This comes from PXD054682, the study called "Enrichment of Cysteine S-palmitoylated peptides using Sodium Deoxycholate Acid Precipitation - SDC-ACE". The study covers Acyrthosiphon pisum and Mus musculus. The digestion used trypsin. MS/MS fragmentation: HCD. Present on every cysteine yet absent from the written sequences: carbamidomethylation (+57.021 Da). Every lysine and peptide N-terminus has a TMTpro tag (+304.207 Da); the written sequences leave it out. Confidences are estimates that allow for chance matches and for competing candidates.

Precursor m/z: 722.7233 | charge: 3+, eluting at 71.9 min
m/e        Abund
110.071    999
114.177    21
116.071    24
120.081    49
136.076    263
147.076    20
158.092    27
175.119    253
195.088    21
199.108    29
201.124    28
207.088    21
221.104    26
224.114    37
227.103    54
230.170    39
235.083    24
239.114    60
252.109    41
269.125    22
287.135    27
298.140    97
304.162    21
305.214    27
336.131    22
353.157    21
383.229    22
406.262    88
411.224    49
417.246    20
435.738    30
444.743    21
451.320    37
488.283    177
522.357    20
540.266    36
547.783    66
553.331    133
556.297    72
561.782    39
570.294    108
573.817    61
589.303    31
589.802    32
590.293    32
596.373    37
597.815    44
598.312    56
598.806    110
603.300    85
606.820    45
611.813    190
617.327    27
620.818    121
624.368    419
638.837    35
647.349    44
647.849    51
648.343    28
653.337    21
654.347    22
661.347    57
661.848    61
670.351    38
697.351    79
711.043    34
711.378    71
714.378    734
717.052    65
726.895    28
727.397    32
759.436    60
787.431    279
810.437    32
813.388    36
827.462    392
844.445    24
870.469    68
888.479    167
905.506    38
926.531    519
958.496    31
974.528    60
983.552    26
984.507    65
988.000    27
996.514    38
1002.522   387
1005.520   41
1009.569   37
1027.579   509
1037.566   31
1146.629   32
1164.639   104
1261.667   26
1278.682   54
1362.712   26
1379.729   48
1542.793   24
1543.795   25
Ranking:
- TFAYTNHTVLPEALER (prob. 99%)
PTMs: only the fixed ones; Formula: C92[13C]7H153N23[15N]2O29; Intensity explained: 83%; Bonds covered: 15 of 15
Peak identities: y(1) = 175.12 | y(2) = 304.16 | y(3) = 417.25 | y(4) = 488.28 | y(5) = 617.33 | y(6) = 714.38 | y(7) = 827.46 | y(8) = 926.53 | y(9) = 1027.58 | y(10) = 1164.64 | y(11) = 1278.68 | y(12) = 1379.73 | y(13) = 1542.79 | b(1) = 406.26 | b(2) = 553.33 | b(3) = 624.37 | b(4) = 787.43 | b(5) = 888.48 | b(6) = 1002.52 | b(7)++ = 570.29 | b(8)++ = 620.82 | b(9)++ = 670.35 | b(10)++ = 726.90 | y(1)-NH3 = 158.09 | y(2)-NH3 = 287.14 | y(6)-NH3 = 697.35 | y(7)-NH3 = 810.44 | y(9)-H2O = 1009.57 | y(10)-H2O = 1146.63 | y(10)-H2O++ = 573.82 | y(12)-NH3 = 1362.71 | b(5)-H2O = 870.47 | b(6)-H2O = 984.51 | b(7)-NH3++ = 561.78 | b(8)-H2O++ = 611.81 | b(9)-H2O++ = 661.35 | a(3) = 596.37 | a(4) = 759.44 | a(6) = 974.53 | precursor-NH3+++ = 717.05 | internal PE-CO = 199.11 | internal TV = 201.12 | internal HT-H2O = 221.10 | internal NH-CO = 224.11 | internal PE = 227.10 | internal HT = 239.11 | internal NH = 252.11 | internal PEA = 298.14 | internal TNH = 353.16 | internal LPEA = 411.22 | internal PEALE = 540.27 | Imm-H = 110.07 | Imm-F = 120.08 | Imm-Y = 136.08 | tag ion = 305.21 | b(9)-H2O++ 13C = 661.85 | b(10)++ 13C = 727.40 | y(13) 13C = 1543.80